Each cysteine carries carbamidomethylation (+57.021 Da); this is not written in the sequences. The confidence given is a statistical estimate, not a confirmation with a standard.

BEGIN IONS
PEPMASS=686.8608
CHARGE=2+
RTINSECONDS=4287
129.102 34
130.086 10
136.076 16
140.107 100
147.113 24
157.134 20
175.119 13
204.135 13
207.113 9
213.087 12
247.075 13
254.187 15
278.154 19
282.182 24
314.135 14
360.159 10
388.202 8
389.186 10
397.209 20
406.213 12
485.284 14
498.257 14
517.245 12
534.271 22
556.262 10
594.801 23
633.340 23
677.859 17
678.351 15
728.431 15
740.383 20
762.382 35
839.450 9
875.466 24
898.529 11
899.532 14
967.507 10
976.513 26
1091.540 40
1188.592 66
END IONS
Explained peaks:
- y1, 147.113
- y2, 278.154
- y3, 406.213
- y4, 534.271
- y5, 633.340
- y6, 762.382
- y7, 875.466
- y8, 976.513
- y9, 1091.540
- y10, 1188.592
- y10++, 594.801
- b2, 282.182
- b3, 397.209
- b4, 498.257
- b6, 740.383
- b7, 839.450
- b8, 967.507
- y1-H2O, 129.102
- y1-NH3, 130.086
- y3-H2O, 388.202
- y3-NH3, 389.186
- y4-NH3, 517.245
- a1, 157.134
- a2, 254.187
- p-H2O++, 677.859
- p-NH3++, 678.351
- int. PD, 213.087
- int. PDT, 314.135
- int. PDTIE, 556.262
Suggested sequence: K(prop)PDTIEVQQMK
Est. probability: 80%
Also possible: (prop)-KPDTIEVQQMK, probability 10%
Observed mass: 1371.707 Da

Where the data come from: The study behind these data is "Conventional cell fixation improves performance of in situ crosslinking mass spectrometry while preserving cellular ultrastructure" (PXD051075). Organisms in this study: Escherichia coli and Homo sapiens. Sample details: strain: A549; material: cells; treatment: no fixation; dose: 1 mM labeling reagent; time: 30 min labeling; medium: Ham's F-12K with 10% FBS. The peptides result from digestion with trypsin. Run on Orbitrap Eclipse, fragmented with HCD.